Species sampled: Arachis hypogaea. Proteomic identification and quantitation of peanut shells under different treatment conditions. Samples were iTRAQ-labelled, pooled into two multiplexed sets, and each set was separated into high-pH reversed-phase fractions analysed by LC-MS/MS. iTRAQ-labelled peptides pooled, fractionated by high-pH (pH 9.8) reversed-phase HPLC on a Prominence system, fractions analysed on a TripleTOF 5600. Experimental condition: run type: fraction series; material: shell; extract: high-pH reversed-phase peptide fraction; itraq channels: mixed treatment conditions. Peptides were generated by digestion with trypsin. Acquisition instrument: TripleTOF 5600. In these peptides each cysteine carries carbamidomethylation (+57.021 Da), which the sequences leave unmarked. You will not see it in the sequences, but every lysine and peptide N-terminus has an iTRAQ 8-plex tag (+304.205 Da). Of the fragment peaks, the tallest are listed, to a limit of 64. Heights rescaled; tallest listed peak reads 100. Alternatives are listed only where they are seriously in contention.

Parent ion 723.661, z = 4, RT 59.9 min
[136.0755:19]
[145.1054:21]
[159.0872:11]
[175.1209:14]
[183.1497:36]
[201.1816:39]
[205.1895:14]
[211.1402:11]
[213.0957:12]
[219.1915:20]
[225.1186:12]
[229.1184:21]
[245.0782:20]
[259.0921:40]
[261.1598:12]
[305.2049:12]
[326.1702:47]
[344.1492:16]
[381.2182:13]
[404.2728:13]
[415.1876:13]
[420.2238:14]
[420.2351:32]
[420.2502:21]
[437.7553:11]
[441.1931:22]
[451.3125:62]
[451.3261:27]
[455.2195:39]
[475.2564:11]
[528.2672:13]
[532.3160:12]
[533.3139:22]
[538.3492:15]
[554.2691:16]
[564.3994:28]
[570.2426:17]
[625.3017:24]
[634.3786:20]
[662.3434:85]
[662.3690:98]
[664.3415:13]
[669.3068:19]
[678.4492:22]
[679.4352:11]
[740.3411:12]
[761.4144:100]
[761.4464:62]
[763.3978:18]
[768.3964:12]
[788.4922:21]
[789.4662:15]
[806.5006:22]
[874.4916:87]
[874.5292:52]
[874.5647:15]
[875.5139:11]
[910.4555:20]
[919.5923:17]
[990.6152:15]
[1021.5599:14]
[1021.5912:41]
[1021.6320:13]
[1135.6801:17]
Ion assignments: y1 451.3125, y2 564.3994, y3 678.4492, y4 806.5006, y5 919.5923, y6 990.6152, b1 420.2351, b2 533.3139, b3 662.3690, b4 761.4464, b5 874.5292, b6 1021.5912, y4-18 788.4922, y4-17 789.4662, a3 634.3786, internal DPI 326.1702, internal FLVD 475.2564
First choice: DLEVLFLVDPIDEVAIQNLK (prob. 99%)
Molecular formula: C119[13C]14H219N29[15N]2O39; Calculated mass: 2890.6517 Da; Share of listed intensity explained: 36%; Bond coverage: 12 of 19; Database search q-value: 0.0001; Measured neutral mass: 2890.615 Da; Order not shown by the fragments: L7-V14